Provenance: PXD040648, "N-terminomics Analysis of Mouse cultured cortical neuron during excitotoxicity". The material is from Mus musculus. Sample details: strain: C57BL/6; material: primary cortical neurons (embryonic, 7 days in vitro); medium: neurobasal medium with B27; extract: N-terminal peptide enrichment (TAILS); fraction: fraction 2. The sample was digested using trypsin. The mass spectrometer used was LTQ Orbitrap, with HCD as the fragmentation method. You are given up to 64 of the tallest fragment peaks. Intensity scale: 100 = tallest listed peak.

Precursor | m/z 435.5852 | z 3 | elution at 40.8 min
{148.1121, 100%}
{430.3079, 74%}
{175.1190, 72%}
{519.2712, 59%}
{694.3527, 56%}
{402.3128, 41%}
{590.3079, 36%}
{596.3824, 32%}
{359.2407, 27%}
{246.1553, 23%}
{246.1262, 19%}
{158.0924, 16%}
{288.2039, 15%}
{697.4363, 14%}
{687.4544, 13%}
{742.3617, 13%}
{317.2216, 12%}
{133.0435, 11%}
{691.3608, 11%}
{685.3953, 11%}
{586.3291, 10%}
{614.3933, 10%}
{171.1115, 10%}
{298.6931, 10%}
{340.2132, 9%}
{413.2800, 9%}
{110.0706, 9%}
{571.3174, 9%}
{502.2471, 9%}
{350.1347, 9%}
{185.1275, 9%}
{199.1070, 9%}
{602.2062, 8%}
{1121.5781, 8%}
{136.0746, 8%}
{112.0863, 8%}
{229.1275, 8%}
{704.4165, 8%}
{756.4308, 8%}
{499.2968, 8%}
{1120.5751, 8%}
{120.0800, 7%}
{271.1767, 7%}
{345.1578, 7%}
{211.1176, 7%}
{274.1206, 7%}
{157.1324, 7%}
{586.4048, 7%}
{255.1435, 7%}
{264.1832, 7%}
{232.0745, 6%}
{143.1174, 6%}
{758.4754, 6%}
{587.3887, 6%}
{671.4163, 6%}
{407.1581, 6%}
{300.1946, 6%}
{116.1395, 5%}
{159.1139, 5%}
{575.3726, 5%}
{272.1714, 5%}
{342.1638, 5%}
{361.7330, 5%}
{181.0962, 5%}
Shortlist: {"(me2+4)-ARGLPSTAC(cam)LAR": 0.90}
Mods: a deuterated dimethyl label on the N-terminus and carbamidomethylation on C9; Monoisotopic mass: 1303.7332 Da; Error: +0.4 ppm; Cleavages seen: 9 of 11; Source protein: Cationic amino acid transporter 4 (Slc7a4, Q8BLQ7); Observed mass: 1303.734 Da
Fragment assignments:
* 175.1190 = y1
* 246.1553 = y2
* 359.2407 = y3
* 519.2712 = y4
* 590.3079 = y5
* 691.3608 = y6
* 317.2216 = b3
* 159.1139 = b3^2
* 430.3079 = b4
* 264.1832 = b5^2
* 614.3933 = b6
* 158.0924 = y1-NH3
* 229.1275 = y2-NH3
* 502.2471 = y4-NH3
* 300.1946 = b3-NH3
* 413.2800 = b4-NH3
* 596.3824 = b6-H2O
* 298.6931 = b6-H2O^2
* 697.4363 = b7-H2O
* 402.3128 = a4
* 143.1174 = int(GL-CO)
* 157.1324 = int(LA-CO)
* 171.1115 = int(GL)
* 185.1275 = int(LA)
* 232.0745 = int(AC(cam))
* 246.1262 = int(C(cam)L-CO)
* 274.1206 = int(C(cam)L)
* 345.1578 = int(AC(cam)L)
* 112.0863 = immonium R-NH3
* 133.0435 = immonium C(cam)